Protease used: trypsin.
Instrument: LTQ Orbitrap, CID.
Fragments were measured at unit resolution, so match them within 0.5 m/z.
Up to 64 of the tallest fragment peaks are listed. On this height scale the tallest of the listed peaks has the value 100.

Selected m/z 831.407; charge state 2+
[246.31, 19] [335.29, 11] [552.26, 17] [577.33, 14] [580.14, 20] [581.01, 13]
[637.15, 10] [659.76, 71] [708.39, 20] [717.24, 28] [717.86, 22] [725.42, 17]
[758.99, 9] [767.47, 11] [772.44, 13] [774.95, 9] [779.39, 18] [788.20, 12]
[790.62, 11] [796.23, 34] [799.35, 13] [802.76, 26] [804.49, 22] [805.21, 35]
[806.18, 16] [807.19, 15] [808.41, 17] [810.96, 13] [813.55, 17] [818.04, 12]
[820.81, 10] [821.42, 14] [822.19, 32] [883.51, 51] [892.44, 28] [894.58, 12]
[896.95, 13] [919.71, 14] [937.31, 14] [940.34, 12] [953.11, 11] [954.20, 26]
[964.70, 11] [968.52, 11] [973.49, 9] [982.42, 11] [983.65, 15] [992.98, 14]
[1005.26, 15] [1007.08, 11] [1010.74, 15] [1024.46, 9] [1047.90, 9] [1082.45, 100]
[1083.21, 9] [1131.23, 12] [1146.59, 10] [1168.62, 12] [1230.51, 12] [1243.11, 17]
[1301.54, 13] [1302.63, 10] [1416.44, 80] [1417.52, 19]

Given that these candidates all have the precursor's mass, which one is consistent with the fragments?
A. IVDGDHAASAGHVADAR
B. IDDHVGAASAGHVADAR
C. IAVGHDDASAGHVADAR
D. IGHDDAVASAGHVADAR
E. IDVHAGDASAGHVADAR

B
Totals of matched b and y ions: 14 for A, 18 for B, 13 for C, 13 for D and 14 for E.

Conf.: 0.90
Identified fragments:
246.31  y2
552.26  a5
580.14  b5
637.15  b6
659.76  y14(2+)
708.39  b7
725.42  y7
774.95  y16(2+)
779.39  b8
796.23  y8
822.19  prec-H2O(2+)
883.51  y9
937.31  b10
1082.45  y12
1230.51  b13
1301.54  b14
1302.63  b14+i
1416.44  b15
1417.52  b15+i